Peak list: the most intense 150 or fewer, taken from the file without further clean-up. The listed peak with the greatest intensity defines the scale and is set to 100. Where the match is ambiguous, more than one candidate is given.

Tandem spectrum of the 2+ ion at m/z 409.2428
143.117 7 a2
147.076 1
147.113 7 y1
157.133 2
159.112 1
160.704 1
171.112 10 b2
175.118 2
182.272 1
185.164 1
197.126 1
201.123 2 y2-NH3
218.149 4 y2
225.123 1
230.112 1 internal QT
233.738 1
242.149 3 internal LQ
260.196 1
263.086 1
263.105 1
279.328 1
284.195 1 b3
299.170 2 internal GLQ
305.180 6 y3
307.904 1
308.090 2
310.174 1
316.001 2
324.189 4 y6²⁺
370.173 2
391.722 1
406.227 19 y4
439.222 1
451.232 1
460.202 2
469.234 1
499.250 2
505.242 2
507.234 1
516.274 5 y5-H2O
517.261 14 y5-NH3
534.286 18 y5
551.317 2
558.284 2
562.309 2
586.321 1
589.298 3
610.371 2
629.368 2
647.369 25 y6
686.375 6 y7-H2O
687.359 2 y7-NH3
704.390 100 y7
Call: LGLQTSAK (confident, 99%)
Modifications: none | Share of listed intensity explained: 83% | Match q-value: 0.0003 | Order not fixed by the main ion series: none

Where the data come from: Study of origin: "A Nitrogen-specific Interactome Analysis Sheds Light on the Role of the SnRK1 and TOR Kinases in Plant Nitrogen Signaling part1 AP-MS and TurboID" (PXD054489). The sample was taken from Arabidopsis thaliana. The study maps nitrogen-dependent interactomes of the SnRK1 and TOR kinase complexes in Arabidopsis PSB-D cell suspension cultures. Bait fusions were analysed by GSrhino affinity purification or TurboID proximity labeling, in triplicate, under 48 h nitrogen starvation or after 1 mM KNO3 repletion (15 min or 1 h), with wild-type or GFP-TurboID negative controls. The sample: strain: PSB-D cell culture; material: cell suspension culture cells. Enzyme used for proteolysis: trypsin. Run on Q Exactive.